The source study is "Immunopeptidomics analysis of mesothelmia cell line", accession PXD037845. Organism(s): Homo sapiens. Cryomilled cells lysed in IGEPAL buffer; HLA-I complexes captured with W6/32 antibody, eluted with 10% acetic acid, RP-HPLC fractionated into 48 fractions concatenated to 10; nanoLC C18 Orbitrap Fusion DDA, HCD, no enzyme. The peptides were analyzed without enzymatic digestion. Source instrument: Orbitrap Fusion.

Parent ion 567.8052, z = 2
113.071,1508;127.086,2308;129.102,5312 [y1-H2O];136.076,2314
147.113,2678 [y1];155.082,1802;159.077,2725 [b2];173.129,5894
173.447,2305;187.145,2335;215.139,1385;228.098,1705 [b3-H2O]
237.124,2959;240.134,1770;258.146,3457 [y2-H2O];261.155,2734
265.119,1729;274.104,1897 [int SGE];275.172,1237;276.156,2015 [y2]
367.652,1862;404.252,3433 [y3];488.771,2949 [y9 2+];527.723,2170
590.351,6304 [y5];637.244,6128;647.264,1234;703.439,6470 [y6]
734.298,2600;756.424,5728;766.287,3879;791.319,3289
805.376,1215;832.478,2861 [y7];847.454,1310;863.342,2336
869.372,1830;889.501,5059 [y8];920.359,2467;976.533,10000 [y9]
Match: GTSGELSVKEK
ID confidence: secure
Precursor error: +2.7 ppm
Matched intensity: 46%
Backbone bonds with an ion: 8 of 10
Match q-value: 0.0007
Organism: Homo sapiens
Neutral mass: 1133.596 Da